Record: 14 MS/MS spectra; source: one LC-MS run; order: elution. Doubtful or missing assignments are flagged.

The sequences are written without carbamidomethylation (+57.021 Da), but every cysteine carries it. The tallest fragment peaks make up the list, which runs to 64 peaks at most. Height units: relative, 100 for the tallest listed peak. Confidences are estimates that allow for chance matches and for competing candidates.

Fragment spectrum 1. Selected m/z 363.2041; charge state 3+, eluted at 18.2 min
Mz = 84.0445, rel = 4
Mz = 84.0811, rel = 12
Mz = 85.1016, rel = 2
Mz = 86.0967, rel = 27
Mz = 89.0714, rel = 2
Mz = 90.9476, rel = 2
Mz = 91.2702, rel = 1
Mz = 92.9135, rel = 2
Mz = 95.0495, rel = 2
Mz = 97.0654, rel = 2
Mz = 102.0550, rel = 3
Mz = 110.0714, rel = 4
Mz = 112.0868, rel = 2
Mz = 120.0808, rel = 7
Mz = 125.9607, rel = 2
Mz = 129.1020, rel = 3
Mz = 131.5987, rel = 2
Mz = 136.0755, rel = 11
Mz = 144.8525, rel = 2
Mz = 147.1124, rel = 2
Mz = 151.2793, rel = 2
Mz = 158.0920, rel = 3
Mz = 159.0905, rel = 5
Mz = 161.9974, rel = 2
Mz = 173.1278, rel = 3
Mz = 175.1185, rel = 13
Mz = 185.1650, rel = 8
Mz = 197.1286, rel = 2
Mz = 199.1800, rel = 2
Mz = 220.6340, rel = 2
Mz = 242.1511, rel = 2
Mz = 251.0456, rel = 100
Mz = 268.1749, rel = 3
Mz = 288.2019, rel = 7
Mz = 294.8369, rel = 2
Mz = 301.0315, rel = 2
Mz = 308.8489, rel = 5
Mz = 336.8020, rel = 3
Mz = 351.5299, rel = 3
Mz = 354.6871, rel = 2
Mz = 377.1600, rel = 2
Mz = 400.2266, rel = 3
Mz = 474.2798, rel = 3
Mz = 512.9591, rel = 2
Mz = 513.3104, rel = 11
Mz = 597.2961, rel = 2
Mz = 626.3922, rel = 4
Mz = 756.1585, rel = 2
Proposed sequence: KRAEEWLR (uncertain, 60%); alternatively anything else (uncertain, 40%)
Peak assignments: 86.0967 is imm. L/I; 175.1185 is y1; 84.0811 is imm. K-NH3; 288.2019 is y2; 159.0905 is imm. W; 84.0445 is imm. E-H2O; 268.1749 is b2-NH3; 158.0920 is y1-NH3; 102.0550 is imm. E; 474.2798 is y3; 112.0868 is imm. R-NH3; 597.2961 is b5-NH3

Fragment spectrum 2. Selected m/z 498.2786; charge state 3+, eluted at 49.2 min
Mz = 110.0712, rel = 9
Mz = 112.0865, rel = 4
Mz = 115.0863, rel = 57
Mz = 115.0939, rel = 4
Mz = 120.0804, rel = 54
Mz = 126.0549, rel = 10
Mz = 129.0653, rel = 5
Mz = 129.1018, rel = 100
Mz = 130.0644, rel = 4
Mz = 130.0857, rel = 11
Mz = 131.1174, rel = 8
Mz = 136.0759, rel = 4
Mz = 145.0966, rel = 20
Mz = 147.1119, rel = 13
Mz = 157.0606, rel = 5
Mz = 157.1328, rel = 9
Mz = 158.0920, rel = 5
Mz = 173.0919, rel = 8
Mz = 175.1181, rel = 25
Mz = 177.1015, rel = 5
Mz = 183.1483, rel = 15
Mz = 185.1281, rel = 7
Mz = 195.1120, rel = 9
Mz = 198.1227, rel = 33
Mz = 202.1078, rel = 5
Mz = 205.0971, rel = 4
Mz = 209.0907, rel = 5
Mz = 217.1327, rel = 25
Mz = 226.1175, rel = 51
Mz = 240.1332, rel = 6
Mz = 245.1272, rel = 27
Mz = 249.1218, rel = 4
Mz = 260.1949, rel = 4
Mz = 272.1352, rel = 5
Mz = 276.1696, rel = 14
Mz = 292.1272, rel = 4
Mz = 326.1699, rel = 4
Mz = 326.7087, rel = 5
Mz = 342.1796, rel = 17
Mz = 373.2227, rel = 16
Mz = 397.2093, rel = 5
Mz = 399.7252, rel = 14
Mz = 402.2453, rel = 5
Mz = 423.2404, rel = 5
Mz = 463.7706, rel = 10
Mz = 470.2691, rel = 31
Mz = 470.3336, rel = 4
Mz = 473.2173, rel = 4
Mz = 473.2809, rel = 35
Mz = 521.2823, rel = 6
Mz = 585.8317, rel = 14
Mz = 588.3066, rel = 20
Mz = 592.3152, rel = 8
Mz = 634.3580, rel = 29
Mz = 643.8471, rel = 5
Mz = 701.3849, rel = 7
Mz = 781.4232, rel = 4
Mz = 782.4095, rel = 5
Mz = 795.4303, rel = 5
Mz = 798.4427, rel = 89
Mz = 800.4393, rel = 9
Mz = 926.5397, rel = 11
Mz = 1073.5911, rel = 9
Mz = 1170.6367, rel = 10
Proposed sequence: no reliable match

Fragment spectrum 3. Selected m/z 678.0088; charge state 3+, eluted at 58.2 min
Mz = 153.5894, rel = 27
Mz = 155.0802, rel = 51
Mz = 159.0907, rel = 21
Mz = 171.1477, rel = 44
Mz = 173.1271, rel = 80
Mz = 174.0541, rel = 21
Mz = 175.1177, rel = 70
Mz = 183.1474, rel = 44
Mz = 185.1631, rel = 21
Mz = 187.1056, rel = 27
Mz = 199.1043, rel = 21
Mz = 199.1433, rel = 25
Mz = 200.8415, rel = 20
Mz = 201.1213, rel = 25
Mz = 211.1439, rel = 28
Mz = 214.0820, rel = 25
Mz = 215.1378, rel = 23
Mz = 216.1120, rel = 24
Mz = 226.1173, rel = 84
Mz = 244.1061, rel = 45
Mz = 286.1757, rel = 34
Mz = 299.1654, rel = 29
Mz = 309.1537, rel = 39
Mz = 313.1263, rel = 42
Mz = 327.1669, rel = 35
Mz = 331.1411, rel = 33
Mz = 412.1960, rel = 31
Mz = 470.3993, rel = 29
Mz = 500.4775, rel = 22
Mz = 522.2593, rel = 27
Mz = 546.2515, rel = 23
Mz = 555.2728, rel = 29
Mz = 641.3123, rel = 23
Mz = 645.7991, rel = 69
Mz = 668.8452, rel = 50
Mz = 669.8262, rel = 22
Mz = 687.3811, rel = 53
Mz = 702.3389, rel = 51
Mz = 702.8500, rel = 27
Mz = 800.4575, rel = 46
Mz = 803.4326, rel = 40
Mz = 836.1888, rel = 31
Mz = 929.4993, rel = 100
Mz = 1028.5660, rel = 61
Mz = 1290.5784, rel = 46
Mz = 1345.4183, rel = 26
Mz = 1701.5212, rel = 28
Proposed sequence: no reliable match

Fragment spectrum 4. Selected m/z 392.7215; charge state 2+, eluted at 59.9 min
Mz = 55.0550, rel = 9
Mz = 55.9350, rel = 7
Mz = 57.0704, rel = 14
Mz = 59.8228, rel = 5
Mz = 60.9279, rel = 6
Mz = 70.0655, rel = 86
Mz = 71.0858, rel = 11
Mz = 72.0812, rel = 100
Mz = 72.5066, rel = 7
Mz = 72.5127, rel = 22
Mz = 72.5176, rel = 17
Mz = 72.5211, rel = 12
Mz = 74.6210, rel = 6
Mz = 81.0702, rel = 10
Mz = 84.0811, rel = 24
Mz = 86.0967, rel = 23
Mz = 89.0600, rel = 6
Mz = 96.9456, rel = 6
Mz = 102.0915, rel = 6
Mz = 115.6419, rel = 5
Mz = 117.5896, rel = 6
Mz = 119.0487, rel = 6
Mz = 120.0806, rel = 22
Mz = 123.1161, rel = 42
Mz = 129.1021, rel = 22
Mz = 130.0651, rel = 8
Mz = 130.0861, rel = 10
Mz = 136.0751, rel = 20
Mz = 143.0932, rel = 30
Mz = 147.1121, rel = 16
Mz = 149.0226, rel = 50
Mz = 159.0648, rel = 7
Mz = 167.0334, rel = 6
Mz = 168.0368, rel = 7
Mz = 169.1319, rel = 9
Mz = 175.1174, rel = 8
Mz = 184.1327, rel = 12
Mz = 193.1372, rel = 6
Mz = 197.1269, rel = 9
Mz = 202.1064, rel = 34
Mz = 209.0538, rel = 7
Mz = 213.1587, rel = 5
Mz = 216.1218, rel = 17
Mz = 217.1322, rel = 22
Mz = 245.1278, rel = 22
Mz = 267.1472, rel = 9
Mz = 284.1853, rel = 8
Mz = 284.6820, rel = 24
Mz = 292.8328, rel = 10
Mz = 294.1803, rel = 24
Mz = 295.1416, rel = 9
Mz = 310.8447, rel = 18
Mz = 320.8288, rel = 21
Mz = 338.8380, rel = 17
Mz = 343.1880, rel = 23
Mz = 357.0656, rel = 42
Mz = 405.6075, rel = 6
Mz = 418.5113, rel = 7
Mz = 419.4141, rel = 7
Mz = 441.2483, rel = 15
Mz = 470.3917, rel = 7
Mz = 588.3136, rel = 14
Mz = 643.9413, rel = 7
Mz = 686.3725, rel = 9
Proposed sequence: unknown

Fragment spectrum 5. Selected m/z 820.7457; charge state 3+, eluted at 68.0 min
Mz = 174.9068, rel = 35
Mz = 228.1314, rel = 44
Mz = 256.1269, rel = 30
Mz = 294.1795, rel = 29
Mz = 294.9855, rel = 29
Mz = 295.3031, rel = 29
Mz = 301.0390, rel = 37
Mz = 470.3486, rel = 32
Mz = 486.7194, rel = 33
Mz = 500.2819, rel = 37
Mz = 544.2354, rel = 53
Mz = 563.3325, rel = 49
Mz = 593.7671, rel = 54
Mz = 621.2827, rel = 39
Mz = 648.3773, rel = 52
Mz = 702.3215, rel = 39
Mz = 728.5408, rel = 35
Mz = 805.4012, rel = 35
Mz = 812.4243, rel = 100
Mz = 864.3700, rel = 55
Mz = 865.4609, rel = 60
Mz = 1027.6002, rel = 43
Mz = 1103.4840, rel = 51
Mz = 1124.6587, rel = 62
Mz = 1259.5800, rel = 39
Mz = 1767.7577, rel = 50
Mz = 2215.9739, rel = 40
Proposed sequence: no reliable match

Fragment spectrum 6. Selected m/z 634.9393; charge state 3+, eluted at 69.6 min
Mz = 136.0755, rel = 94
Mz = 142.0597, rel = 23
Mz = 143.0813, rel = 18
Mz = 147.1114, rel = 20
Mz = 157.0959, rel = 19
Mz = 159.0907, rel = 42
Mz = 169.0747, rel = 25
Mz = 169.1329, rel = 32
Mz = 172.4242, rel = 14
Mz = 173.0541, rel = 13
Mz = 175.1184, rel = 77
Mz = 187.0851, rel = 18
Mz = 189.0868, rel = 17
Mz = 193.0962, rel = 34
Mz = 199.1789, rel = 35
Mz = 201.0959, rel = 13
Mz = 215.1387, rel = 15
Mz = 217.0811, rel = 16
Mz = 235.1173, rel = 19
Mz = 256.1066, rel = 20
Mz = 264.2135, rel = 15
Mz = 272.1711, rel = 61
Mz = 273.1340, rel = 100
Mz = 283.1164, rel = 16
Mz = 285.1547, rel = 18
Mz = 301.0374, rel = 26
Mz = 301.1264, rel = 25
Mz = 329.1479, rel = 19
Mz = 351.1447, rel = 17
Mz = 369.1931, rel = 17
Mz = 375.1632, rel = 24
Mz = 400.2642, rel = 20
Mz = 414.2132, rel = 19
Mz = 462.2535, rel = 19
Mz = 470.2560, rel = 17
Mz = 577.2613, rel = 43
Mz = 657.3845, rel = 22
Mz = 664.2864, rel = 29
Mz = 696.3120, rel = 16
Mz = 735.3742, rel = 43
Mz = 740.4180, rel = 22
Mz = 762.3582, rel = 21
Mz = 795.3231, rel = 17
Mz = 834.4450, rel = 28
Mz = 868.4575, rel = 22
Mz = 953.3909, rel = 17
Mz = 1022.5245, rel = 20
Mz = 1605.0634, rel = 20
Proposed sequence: no peptide assigned

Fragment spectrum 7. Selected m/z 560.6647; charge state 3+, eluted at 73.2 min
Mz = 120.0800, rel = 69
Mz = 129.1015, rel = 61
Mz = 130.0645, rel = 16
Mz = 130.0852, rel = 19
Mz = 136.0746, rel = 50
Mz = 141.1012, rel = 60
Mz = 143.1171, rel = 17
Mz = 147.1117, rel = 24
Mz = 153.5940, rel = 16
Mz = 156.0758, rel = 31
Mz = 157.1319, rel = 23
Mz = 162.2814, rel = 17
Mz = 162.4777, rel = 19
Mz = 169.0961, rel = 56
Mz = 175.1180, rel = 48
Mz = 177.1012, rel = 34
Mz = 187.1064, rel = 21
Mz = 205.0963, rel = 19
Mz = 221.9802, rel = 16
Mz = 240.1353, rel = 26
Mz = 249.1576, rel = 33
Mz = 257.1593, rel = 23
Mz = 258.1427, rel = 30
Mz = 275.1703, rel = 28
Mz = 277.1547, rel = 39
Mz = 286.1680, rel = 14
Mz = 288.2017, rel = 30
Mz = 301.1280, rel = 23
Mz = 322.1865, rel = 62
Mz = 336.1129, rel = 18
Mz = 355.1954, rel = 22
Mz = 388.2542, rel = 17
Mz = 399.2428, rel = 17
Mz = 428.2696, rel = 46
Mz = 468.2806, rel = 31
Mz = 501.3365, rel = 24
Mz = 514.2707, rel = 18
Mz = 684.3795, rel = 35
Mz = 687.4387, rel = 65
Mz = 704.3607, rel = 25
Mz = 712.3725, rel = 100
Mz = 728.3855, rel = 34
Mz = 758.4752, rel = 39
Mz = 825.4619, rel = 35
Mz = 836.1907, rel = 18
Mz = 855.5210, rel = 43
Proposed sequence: unknown

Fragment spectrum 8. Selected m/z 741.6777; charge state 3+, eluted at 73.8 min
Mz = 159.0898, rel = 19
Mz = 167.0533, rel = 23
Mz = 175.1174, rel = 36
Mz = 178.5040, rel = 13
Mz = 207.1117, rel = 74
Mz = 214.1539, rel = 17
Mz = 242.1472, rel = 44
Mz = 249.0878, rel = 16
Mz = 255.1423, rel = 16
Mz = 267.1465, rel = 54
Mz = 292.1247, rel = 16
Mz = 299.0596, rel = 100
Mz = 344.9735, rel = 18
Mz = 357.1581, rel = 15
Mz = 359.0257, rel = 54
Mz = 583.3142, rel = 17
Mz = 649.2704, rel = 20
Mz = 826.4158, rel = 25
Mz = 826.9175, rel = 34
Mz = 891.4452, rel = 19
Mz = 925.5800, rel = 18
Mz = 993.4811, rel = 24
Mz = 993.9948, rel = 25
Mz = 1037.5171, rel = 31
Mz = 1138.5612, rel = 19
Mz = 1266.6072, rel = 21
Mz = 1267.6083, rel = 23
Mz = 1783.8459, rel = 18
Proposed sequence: unknown

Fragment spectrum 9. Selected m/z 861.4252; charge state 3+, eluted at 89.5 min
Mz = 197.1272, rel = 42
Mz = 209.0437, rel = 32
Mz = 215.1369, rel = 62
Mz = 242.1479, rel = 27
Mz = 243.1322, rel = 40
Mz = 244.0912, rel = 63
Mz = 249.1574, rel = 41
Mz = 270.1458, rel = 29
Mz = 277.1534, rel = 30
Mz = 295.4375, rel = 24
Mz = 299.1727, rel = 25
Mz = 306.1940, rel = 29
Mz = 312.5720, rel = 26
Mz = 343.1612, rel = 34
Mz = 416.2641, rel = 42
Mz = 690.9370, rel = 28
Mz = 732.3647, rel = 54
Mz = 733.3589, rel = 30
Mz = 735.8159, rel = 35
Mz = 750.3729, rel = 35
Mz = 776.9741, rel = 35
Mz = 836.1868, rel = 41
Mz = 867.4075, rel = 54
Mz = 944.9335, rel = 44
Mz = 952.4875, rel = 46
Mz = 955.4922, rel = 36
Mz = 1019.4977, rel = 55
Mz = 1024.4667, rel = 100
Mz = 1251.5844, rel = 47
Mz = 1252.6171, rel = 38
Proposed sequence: no peptide assigned

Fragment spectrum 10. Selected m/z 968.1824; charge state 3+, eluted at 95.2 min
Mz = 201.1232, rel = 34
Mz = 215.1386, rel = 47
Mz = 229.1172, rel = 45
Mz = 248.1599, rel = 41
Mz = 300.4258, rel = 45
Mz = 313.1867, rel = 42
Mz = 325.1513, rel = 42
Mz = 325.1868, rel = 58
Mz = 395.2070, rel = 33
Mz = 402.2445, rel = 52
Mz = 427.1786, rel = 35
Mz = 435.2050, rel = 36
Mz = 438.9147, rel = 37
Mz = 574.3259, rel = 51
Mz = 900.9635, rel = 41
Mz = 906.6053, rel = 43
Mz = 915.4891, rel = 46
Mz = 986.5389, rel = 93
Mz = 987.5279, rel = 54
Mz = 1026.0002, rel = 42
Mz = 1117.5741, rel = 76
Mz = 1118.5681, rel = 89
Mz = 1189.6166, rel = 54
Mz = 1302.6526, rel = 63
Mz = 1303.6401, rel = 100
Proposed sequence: none found

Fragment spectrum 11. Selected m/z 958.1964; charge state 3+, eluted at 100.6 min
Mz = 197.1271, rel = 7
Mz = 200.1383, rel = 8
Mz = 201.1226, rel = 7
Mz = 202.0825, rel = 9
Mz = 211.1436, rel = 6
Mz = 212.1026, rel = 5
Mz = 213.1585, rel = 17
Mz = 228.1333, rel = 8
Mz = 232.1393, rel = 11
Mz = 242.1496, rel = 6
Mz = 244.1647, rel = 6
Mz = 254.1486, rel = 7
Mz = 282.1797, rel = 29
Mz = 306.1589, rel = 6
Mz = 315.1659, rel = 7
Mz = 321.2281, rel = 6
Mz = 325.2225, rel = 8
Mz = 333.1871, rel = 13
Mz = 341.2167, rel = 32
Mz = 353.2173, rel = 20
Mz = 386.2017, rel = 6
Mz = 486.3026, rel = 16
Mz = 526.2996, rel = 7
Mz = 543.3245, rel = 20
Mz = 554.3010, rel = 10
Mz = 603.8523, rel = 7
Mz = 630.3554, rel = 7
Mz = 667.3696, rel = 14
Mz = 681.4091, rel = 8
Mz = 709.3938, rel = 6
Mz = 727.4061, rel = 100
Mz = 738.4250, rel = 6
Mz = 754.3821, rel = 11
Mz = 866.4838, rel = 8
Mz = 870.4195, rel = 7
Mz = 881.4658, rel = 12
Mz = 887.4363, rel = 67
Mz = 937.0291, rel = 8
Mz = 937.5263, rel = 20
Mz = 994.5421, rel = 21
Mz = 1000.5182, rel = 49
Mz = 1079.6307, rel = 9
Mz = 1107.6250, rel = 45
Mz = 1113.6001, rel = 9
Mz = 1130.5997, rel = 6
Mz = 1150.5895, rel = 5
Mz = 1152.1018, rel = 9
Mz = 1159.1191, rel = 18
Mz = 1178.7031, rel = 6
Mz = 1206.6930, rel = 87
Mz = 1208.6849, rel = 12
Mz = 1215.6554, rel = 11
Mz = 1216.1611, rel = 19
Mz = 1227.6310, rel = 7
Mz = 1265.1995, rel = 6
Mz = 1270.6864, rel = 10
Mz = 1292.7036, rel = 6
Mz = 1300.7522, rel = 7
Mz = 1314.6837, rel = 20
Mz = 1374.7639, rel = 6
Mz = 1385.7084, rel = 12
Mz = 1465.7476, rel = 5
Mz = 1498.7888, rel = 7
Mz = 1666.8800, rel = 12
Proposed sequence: none found

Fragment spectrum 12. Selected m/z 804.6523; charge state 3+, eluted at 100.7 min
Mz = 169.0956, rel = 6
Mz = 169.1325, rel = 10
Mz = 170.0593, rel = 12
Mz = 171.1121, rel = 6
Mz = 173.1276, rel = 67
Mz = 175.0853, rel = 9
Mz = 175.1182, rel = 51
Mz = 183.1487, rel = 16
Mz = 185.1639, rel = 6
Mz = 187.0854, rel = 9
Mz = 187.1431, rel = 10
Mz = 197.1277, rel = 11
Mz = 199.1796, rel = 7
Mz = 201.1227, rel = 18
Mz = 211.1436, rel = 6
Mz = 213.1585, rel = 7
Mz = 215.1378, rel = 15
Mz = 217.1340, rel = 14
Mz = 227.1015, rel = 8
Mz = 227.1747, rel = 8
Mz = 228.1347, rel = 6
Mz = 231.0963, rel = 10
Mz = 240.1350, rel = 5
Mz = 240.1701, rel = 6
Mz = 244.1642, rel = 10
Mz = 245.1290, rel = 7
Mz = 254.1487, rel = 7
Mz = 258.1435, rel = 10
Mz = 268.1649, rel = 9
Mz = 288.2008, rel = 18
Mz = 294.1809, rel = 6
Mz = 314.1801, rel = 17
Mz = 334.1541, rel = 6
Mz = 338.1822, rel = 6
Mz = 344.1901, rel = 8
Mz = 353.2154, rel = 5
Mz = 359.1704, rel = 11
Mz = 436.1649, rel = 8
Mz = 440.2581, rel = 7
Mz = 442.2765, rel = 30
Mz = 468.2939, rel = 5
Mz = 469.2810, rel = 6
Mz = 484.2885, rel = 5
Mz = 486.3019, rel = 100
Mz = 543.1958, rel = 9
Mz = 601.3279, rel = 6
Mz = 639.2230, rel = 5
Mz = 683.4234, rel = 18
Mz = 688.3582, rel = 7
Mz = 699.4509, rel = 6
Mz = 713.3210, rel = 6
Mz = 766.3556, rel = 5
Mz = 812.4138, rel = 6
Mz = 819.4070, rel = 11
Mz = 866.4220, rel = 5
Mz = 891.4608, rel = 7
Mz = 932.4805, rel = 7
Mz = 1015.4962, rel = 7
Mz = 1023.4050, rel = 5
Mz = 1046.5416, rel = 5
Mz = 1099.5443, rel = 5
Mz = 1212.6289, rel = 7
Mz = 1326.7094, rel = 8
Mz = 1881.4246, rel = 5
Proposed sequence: no confident match

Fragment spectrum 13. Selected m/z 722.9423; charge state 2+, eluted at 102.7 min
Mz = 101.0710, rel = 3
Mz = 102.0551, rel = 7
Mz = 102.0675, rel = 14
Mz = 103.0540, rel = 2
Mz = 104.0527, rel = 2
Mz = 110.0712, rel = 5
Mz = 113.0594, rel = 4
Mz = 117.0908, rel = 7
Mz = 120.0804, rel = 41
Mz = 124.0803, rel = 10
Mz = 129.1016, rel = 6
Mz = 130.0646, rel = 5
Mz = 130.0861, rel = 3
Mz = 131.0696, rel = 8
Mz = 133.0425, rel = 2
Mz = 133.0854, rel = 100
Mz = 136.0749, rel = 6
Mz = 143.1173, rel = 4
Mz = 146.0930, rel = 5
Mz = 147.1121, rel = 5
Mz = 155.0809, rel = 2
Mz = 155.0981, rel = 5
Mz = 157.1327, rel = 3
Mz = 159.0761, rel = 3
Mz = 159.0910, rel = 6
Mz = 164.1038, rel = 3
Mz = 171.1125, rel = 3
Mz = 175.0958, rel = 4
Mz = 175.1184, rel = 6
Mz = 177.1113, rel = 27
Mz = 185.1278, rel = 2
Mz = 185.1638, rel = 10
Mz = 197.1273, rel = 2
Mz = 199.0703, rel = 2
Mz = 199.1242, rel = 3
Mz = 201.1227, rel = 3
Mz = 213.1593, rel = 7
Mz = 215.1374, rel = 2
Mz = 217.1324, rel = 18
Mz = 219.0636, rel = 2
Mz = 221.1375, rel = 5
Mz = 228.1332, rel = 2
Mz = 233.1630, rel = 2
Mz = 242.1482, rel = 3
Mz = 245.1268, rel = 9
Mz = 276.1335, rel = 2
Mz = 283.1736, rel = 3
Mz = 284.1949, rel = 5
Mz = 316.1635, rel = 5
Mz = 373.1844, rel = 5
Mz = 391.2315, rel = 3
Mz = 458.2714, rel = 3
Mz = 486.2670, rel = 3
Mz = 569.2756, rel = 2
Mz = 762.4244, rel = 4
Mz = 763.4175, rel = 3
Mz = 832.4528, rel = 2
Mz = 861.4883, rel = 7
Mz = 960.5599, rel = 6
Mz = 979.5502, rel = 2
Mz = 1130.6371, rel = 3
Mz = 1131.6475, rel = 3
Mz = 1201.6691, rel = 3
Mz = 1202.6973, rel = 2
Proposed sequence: no confident match

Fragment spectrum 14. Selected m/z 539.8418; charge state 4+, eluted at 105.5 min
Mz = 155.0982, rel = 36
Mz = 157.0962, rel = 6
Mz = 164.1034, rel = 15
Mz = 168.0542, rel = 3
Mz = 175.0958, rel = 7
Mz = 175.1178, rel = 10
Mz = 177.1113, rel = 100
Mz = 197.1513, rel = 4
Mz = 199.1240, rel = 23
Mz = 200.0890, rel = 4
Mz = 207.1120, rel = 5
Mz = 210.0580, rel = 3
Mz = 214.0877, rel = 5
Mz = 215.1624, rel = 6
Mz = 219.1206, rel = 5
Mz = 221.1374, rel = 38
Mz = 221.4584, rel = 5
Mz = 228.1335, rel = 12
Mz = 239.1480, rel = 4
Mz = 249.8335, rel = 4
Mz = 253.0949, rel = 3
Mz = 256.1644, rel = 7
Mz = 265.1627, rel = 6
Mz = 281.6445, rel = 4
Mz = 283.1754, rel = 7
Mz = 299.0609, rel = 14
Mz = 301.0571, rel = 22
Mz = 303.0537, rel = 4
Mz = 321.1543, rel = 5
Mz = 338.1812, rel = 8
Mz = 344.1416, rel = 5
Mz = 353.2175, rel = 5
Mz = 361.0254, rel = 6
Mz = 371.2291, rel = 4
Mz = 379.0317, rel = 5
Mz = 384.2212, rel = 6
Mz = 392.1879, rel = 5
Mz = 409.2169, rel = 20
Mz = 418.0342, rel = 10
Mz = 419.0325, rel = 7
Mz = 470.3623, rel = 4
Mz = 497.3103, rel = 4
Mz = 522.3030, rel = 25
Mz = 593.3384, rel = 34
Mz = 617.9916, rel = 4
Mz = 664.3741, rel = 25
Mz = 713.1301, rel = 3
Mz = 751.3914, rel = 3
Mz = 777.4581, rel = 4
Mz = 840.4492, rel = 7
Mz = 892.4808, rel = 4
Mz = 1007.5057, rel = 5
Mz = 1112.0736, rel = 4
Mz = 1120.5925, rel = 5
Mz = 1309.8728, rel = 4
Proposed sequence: no peptide assigned
A peptide near this m/z would explain some peaks: GVVQILDDLAALAYR/3 at m/z 539.64, with 157.0962 is b2; 175.1178 is y1; 256.1644 is b3; 338.1812 is y2; 384.2212 is b4; 409.2169 is y3; 497.3103 is b5; 522.3030 is y4; 593.3384 is y5; 664.3741 is y6; 777.4581 is y7; 840.4492 is b8; 1120.5925 is y10

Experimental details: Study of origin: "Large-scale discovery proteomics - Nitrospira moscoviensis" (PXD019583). Sample organism: Nitrospira moscoviensis. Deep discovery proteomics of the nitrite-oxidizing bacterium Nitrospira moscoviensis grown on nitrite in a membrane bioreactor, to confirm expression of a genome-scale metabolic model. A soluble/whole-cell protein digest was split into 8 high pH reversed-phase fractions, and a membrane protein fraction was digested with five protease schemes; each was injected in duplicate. Sample details: run type: fraction series; strain: M-1; genome: NZ_CP011801.1; material: cells; medium: NOB mineral salts medium with nitrite; setting: membrane bioreactor, steady state; extract: soluble protein fraction, high pH reversed-phase fractionated; fraction: high pH fraction 8. The protease here was trypsin. Tandem mass spectra were obtained on Q Exactive.